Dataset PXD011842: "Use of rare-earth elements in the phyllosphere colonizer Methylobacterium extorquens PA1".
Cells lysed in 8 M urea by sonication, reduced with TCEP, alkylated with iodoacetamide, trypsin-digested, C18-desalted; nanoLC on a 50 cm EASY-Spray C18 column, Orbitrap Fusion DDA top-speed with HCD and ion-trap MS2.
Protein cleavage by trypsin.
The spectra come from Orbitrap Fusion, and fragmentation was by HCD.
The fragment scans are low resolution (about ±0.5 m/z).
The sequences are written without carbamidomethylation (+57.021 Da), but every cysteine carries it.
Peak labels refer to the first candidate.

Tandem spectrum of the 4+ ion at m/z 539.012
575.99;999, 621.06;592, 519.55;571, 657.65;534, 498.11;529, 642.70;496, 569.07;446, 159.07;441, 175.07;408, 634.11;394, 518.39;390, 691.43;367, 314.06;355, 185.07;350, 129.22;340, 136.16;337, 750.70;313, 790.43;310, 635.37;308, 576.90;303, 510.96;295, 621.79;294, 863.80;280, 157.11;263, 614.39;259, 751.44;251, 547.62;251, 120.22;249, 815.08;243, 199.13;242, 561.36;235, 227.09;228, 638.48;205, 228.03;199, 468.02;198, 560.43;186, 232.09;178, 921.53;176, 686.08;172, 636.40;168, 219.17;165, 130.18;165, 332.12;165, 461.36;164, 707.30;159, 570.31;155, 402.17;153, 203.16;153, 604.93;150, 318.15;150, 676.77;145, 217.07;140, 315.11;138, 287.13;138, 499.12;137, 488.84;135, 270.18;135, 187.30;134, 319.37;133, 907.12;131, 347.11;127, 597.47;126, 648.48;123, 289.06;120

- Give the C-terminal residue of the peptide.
  Arginine (R)

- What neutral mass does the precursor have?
  From (m/z − 1.00728) × 4 we get 2152.019 Da.

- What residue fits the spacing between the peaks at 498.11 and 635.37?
  The interval measures 137.26 and matches histidine (H), residue mass 137.06.

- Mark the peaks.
  - y1, 175.07
- y2, 232.09
- y4, 498.11
- y5, 635.37
- y7^2, 468.02
- y8^2, 518.39
- y9^2, 575.99
- y10^2, 657.65
- y11^2, 750.70
- y12^2, 815.08
- y13^2, 863.80
- y14^2, 907.12
- y15^3, 642.70
- b2, 129.22
- y1-18, 157.11
- imm(Y), 136.16
- imm(W), 159.07
- y4 13C, 499.12
- y5 13C, 636.40

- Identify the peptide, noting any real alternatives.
  AGVLSPEWYDTLWHHEGR
Estimated confidence: very strong, 99%

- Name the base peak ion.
  Ion: y9^2. m/z: 575.99. Corresponds to the last 9 residues (DTLWHHEGR), charge 2+.

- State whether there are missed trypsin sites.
  There are none.

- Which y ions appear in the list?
  y1, y2, y4, y5, y7, y8, y9, y10, y11, y12, y13, y14 and y15.

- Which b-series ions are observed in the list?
  b2.